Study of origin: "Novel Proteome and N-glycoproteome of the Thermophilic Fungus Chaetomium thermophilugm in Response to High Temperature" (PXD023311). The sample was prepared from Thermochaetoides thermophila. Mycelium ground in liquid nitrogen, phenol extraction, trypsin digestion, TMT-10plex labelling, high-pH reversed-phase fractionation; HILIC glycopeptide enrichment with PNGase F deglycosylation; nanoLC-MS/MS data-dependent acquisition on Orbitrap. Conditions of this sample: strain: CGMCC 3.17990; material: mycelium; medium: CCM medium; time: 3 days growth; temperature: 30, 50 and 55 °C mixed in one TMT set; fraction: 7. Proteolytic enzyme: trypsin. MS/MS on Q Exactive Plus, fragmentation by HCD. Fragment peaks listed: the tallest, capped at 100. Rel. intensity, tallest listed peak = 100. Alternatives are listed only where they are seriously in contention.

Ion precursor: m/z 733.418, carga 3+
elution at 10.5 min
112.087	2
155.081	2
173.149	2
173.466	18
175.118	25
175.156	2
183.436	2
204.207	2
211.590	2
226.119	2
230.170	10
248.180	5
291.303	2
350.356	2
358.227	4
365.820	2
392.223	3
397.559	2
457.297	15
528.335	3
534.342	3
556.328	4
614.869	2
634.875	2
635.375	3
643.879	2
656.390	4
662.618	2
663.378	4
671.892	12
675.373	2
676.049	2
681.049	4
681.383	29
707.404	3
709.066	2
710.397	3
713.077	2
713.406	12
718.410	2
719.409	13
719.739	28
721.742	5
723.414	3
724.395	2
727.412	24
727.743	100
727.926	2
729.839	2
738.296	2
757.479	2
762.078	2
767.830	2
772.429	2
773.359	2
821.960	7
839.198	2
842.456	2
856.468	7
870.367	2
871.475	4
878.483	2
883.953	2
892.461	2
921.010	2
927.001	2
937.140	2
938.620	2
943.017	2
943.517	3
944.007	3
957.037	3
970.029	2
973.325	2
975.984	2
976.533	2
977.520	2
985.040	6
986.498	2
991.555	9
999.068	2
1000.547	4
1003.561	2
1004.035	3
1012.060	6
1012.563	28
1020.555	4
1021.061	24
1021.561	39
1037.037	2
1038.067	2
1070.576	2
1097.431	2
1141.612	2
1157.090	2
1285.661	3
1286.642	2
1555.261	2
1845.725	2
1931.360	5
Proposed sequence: (tmt)-GAVAQAENVSEK(tmt)PQRR
P(correct): 99%
Mods: a TMT 6/10/11-plex tag on the N-terminus and a TMT 6/10/11-plex tag on K12; Monoisotopic mass: 2197.2333 Da; Explained intensity: 45%; Backbone bonds with an ion: 9 of 15; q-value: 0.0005; Observed mass: 2197.232 Da; Stretches of unproven order: G1-A2, A6-E7, V9-E11, P13-R15
Matched peaks:
112.087	immonium R-17
175.118	y1
226.119	int PQ
230.170	intact tag
358.227	b2
457.297	b3
528.335	b4
556.328	y4
614.869	y8^2
656.390	b5
663.378	y9-17^2
671.892	y9^2
710.397	b6-17
727.412	prec-18^3
727.743	prec-17^3
821.960	b12^2
856.468	b7
871.475	y13^2
921.010	y14^2
1003.561	b15-18^2
1012.563	b15^2
1285.661	b11